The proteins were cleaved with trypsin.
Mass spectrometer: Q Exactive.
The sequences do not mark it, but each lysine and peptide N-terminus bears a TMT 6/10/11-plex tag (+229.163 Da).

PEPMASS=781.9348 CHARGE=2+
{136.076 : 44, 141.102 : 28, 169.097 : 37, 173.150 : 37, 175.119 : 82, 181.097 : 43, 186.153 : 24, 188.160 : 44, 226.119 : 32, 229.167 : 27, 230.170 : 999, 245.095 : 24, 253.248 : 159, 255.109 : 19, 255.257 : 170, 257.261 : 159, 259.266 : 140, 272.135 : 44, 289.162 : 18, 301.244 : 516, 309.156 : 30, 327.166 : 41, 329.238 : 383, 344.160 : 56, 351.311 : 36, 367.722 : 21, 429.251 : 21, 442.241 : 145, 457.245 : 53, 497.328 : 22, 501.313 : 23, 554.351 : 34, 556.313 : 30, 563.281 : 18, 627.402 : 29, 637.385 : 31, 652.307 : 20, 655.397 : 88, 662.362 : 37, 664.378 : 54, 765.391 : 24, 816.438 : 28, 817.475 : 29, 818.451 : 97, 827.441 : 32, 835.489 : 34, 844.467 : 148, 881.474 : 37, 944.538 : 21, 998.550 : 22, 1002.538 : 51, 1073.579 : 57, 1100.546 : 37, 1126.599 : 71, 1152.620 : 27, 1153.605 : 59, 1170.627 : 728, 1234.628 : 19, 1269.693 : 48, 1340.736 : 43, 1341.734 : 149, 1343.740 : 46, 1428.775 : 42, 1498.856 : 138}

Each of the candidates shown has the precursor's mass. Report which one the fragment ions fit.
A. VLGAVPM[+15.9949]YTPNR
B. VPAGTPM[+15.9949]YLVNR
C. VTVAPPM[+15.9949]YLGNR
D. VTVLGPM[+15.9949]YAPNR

B (VPAGTPM[+15.9949]YLVNR).

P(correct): 99%
Annotated peaks:
230.170	intact tag
1170.627	y11-CH4SO
301.244	a1
329.238	b1
844.467	y7-CH4SO
655.397	b5
175.119	y1
1073.579	y10-CH4SO
664.378	y5
1002.538	y9-CH4SO
136.076	immonium Y
272.135	y2-NH3
327.166	int(PAGT)
881.474	b7-H2O
554.351	b4
835.489	b7-CH4SO
226.119	int(PAG)
637.385	b5-H2O
627.402	a5
501.313	y4
998.550	b8-CH4SO
497.328	b3
1234.628	y11
289.162	y2